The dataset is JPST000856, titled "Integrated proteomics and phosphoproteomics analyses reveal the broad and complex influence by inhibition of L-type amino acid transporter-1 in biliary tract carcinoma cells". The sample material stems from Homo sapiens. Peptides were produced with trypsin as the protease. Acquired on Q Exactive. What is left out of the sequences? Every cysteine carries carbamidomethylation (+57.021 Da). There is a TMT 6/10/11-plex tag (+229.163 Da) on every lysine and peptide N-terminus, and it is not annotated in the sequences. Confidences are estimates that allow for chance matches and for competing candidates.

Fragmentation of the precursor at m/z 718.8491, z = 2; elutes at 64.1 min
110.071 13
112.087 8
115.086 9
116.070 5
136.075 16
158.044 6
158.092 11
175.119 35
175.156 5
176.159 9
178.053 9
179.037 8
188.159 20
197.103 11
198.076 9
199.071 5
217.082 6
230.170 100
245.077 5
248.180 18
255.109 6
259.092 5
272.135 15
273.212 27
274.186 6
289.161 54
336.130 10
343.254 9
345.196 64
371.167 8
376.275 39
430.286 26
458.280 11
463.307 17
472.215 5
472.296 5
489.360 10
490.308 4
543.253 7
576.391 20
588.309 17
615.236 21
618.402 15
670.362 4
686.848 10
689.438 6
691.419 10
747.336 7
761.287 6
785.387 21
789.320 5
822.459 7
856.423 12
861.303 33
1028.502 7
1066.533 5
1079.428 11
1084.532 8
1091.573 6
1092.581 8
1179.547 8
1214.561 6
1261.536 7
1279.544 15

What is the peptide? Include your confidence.
DIM[Oxidation]EDAIDNR
Estimated confidence: 99%

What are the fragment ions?
ion	m/z
immonium R-NH3	112.087
y1-NH3+	158.092
y1+	175.119
whole tag	230.170
y2-NH3+	272.135
y2+	289.161
b1+	345.196
a2+	430.286
b2+	458.280
y5+	588.309
b4-CH4SO+	670.362
parent-CH4SO++	686.848
b5-CH4SO+	785.387
b6-CH4SO+	856.423
y9-CH4SO+	1028.502
b8-CH4SO+	1084.532

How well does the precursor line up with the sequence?
Referenced to the computed m/z of 718.8481, the error is +1.4 ppm.

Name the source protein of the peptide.
Syntaxin-binding protein 3 (STXBP3, O00186), residues 480 to 489.